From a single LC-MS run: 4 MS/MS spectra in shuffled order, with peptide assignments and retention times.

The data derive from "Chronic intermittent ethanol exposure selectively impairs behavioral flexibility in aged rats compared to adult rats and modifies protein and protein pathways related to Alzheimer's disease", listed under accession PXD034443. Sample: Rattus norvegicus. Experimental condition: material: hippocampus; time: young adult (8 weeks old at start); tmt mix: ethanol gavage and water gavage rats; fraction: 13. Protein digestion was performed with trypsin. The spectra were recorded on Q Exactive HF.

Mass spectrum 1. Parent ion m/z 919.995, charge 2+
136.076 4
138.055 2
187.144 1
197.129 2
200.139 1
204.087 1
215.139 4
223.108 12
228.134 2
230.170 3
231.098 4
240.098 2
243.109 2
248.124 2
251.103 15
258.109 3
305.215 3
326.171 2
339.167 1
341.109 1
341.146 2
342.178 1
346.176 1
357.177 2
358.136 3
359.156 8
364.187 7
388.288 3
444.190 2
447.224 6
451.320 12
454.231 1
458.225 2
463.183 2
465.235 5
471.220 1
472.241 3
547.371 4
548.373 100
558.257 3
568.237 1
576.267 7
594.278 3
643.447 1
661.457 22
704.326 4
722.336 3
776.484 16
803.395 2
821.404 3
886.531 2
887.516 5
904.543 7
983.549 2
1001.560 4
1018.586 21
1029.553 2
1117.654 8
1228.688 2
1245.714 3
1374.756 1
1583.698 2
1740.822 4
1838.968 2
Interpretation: SYLTEQVNQDLPK[TMTpro] [0.99]
Ions assigned: {"548.373": "y2", "661.457": "y3", "1018.586": "y6", "776.484": "y4", "251.103": "b2", "223.108": "a2", "451.320": "y1", "359.156": "int TEQ", "1117.654": "y7", "904.543": "y5", "364.187": "b3", "576.267": "b5-H2O", "447.224": "b4-H2O", "465.235": "b4", "887.516": "y5-NH3", "231.098": "int TE", "215.139": "int LT", "1001.560": "y6-NH3", "704.326": "b6-H2O", "136.076": "Y immonium", "358.136": "int NQD", "821.404": "b7", "305.215": "intact tag", "258.109": "int EQ", "722.336": "b6", "472.241": "int LTEQ", "1245.714": "y8", "594.278": "b5", "240.098": "int EQ-H2O", "803.395": "b7-H2O", "197.129": "int LT-H2O", "458.225": "int TEQV", "1228.688": "y8-NH3", "326.171": "int DLP", "243.109": "int NQ", "886.531": "y5-H2O", "357.177": "int EQV", "228.134": "int QV", "341.146": "int TEQ-H2O", "339.167": "int EQV-H2O", "1374.756": "y9", "643.447": "y3-H2O", "342.178": "int QVN", "200.139": "int QV-CO", "471.220": "int EQVN", "346.176": "b3-H2O", "454.231": "int QDLP", "187.144": "int LT-CO"}
Eluted at 60.1 min

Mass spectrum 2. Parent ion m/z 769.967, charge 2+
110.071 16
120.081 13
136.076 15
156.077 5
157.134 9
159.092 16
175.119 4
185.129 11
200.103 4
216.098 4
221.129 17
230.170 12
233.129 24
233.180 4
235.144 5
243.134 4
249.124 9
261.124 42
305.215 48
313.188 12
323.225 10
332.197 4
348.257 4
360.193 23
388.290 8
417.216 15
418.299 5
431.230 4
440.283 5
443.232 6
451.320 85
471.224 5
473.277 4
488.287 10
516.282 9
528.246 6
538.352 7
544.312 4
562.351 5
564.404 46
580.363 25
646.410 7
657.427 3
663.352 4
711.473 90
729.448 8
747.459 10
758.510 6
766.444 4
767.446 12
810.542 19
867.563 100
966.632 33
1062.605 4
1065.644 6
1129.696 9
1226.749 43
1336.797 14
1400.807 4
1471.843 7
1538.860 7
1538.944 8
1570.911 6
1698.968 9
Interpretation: LAQPYVGVFLK[TMTpro] [0.99]
Ions assigned: {"867.563": "y5", "711.473": "y3", "451.320": "y1", "305.215": "intact tag", "564.404": "y2", "1226.749": "y8", "261.124": "int PY", "966.632": "y6", "233.129": "int PY-CO", "360.193": "int PYV", "810.542": "y4", "417.216": "int PYVG", "136.076": "Y immonium", "120.081": "F immonium", "313.188": "b3", "185.129": "b2", "1129.696": "y7", "516.282": "int PYVGV", "157.134": "a2", "663.352": "int PYVGVF", "200.103": "int AQ"}
Eluted at 79.7 min

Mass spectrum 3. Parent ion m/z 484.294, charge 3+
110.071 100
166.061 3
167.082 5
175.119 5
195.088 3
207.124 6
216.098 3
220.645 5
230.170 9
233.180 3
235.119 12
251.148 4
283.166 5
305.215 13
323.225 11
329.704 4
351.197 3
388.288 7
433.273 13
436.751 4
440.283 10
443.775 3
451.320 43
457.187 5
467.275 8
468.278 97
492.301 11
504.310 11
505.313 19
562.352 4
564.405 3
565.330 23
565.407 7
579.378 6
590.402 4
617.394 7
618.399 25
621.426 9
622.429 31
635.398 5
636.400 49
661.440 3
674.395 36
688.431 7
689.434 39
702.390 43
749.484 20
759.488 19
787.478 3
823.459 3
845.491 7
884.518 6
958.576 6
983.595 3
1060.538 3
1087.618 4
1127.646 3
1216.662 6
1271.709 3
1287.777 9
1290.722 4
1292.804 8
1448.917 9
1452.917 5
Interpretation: [TMTpro]-YPHLGQK[TMTpro] [0.99]
Ions assigned: {"110.071": "H immonium", "468.278": "b1", "636.400": "y3", "702.390": "b3", "451.320": "y1", "674.395": "a3", "565.330": "b2", "749.484": "y4", "305.215": "intact tag", "235.119": "int PH", "492.301": "y6^2+", "440.283": "a1", "579.378": "y2", "207.124": "int PH-CO", "436.751": "b5^2+", "251.148": "int HL", "562.352": "y2-NH3", "443.775": "y5^2+", "983.595": "y6"}
Eluted at 38.6 min

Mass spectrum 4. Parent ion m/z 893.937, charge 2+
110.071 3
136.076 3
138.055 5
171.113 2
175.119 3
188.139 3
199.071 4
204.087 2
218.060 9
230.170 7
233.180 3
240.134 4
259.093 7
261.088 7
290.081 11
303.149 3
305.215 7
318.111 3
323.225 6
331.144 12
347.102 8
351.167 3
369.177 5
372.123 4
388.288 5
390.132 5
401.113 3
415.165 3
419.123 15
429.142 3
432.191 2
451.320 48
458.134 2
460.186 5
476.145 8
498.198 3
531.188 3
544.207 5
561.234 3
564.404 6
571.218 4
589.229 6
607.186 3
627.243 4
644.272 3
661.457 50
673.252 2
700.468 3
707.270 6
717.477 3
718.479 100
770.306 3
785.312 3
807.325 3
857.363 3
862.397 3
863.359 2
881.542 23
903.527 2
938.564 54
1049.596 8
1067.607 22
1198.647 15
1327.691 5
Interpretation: LGC[Carbamidomethyl]EEMEGYGPLK[TMTpro] [0.99]
Ions assigned: {"718.479": "y4", "938.564": "y6", "661.457": "y3", "451.320": "y1", "881.542": "y5", "1067.607": "y7", "1198.647": "y8", "419.123": "int C[Carbamidomethyl]EE", "331.144": "b3", "290.081": "int C[Carbamidomethyl]E", "218.060": "int GC[Carbamidomethyl]", "347.102": "int GC[Carbamidomethyl]E", "476.145": "int GC[Carbamidomethyl]EE", "1049.596": "y7-H2O", "259.093": "int EE", "305.215": "intact tag", "589.229": "b5", "564.404": "y2", "460.186": "b4", "390.132": "int EEM", "1327.691": "y9", "372.123": "int EEM-H2O", "571.218": "b5-H2O", "318.111": "int MEG", "136.076": "Y immonium", "303.149": "a3", "700.468": "y4-H2O", "561.234": "a5", "401.113": "int C[Carbamidomethyl]EE-H2O", "171.113": "b2", "432.191": "a4"}
Eluted at 59.6 min